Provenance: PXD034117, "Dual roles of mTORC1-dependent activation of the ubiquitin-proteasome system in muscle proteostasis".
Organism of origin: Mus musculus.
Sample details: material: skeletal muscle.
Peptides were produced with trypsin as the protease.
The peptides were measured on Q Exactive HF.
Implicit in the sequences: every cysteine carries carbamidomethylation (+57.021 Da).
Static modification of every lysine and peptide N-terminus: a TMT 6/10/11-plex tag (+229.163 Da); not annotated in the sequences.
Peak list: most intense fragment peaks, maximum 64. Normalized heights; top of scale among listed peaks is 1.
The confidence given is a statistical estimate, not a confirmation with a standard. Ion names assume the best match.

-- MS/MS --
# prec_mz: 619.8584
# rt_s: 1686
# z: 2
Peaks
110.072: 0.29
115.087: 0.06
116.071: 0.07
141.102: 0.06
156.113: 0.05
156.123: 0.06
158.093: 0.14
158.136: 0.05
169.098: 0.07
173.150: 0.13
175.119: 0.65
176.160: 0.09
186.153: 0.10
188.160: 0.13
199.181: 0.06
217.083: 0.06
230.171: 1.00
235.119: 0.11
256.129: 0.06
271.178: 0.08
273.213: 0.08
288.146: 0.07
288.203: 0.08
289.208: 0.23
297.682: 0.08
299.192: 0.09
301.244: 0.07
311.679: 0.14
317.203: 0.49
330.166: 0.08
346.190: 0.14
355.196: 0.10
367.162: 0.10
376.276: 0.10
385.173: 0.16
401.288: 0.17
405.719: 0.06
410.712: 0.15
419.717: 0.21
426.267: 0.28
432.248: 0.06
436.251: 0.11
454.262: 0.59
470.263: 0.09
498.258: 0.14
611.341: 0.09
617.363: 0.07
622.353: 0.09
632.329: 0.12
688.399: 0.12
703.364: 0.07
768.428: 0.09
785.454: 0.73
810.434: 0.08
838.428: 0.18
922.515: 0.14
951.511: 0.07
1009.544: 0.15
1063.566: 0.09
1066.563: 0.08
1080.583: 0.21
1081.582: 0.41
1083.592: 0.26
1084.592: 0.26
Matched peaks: immonium H 110.072; int PA-CO 141.102; y1-NH3 158.093; int PA 169.098; y1 175.119; int SE 217.083; cleaved tag 230.171; int HP 235.119; int PAS 256.129; y2-NH3 271.178; y2 288.203; a1 289.208; b4++ 311.679; b1 317.203; int SEL 330.166; b5-H2O++ 346.190; b5++ 355.196; int PASE 385.173; y3 401.288; b6-H2O++ 410.712; b6++ 419.717; a2 426.267; b2-H2O 436.251; b2 454.262; int PASEL 498.258; parent-NH3++ 611.341; y5 617.363; b4 622.353; y6 688.399; y7-NH3 768.428; y7 785.454; a6 810.434; b6 838.428; y8 922.515; b7 951.511
Sequences that fit:
- SHPASELLR | 99%
Monoisotopic mass: 1237.6982 Da | Share of listed intensity explained: 69% | Bonds covered: 8 of 8 | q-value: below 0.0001 | Protein: Microtubule-associated protein tau (Mapt, P10637)